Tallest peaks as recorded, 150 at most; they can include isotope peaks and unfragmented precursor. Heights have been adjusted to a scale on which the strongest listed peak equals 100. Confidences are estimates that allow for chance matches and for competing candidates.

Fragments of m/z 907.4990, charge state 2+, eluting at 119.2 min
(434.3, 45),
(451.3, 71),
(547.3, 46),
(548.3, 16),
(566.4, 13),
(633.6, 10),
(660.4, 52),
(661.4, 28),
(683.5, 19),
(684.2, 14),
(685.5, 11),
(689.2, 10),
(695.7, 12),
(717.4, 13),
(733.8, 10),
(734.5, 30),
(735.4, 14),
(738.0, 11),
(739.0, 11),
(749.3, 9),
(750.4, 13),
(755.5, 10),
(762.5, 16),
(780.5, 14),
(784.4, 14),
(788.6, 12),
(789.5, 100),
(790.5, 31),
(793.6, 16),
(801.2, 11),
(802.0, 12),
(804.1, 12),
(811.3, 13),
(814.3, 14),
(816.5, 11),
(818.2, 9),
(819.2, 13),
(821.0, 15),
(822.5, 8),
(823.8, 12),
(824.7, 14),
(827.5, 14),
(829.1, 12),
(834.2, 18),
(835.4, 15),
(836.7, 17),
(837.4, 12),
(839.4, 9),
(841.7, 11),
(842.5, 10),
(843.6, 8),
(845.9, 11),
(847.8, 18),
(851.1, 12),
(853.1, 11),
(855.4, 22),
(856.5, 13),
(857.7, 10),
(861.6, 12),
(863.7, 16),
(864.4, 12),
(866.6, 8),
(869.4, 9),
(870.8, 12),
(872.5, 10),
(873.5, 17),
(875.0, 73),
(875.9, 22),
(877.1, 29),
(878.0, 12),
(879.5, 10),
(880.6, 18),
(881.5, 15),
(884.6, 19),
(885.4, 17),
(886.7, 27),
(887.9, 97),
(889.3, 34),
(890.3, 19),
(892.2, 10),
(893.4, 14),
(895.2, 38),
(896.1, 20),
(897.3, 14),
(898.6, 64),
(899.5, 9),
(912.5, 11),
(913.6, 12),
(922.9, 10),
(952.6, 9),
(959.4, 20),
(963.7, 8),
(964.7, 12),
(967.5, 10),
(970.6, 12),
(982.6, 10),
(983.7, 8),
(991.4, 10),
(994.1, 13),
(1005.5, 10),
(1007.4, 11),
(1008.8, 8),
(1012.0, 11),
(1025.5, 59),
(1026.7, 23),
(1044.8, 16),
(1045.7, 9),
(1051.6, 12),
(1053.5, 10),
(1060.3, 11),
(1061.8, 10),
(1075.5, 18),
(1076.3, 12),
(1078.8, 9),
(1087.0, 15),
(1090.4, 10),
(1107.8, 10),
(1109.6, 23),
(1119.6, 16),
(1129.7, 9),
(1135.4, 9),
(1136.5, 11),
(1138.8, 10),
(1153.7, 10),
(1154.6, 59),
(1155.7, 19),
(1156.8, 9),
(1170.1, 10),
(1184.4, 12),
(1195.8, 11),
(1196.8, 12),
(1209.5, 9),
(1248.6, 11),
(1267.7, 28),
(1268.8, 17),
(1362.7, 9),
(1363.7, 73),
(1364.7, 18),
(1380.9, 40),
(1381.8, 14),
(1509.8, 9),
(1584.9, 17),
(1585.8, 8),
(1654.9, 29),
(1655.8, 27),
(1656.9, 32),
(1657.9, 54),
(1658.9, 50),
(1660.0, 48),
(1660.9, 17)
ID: [TMTpro]-ELIEIGC[Carbamidomethyl]EDK[TMTpro] - confident
Molecular formula: C66[13C]14H134N14[15N]4O26S | Theoretical neutral mass: 1812.9788 Da | Mass error: +2.5 ppm | Explained intensity: 32% | Cleavages seen: 9 of 9 | Neutral mass: 1812.983 Da
What each peak is:
ion	m/z
b4	789.5
b9	1363.7
y1	451.3
p-H2O²⁺	898.6
y7	1154.6
y6	1025.5
b3	660.4
b2	547.3
b1	434.3
y9	1380.9
b4 13C	790.5
b3 13C	661.4
y8	1267.7
y6 13C	1026.7
y4	855.4
y7 13C	1155.7
b9 13C	1364.7
y8 13C	1268.8
b2 13C	548.3
b7	1119.6
y9 13C	1381.8
y4 13C	856.5
y2	566.4
y4-H2O	837.4
y5	912.5
b8	1248.6
y7-H2O	1136.5
y9-H2O	1362.7

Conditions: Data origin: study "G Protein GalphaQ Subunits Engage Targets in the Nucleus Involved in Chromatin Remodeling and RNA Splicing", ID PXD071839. Source organism: Homo sapiens. Sample conditions: strain: HEK293A; material: cells; extract: streptavidin pulldown of biotinylated proteins; multiplexed conditions: Galphaq(Q209L)-TurboID, Galphaq(wild type)-TurboID, TurboID-CaaX control. Digestion of the proteins employed trypsin. MS instrument: Orbitrap Fusion | fragmentation: CID. Fragment tolerance: 0.5 m/z.